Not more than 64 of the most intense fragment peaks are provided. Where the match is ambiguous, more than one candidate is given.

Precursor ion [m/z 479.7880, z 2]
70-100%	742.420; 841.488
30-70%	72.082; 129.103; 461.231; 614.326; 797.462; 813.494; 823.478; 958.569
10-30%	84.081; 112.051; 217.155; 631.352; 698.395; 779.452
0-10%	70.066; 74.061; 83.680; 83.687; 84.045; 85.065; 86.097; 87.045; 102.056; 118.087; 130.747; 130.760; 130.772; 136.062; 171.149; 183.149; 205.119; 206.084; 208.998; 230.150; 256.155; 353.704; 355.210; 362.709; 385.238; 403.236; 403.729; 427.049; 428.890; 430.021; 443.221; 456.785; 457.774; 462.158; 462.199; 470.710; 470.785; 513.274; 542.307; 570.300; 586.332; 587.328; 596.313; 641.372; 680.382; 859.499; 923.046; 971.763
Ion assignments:
- 118.09: y1 +V
- 217.16: y2 +V
- 355.21: b3 +TPR
- 513.27: b5 +GT
- 614.33: b6 +T
- 742.42: b7 +K
- 841.49: b8 +V
- 596.31: b6-H2O
- 362.71: b7-H2O++
- 823.48: b8-H2O
- 74.06: a1
- 586.33: a6
- 813.49: a8
- 470.79: precursor-H2O++
- 958.57: precursor
- 230.15: internal TK
- 641.37: internal PRGTTK
- 70.07: imm P
- 72.08: imm V
- 84.08: imm K-NH3
Interpretation: TPRGTTKVV (0.99)
Mods: none
Mass error: +0.7 ppm
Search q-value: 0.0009
From protein: Zinc finger MYM-type protein 3 (ZMYM3, Q14202)
Measured neutral mass: 957.561 Da
Residues the ladder does not order: T1-R3, G4-T5

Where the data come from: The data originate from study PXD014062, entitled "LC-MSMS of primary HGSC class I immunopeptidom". The analysed material came from Homo sapiens. Sample details: material: ovarian tumor tissue; clinical group: high-grade serous ovarian carcinoma; extract: MHC class I immunoprecipitated peptides (W6/32). Keep in mind that nobody digested this sample with a protease before measuring it. Instrument = Q Exactive HF.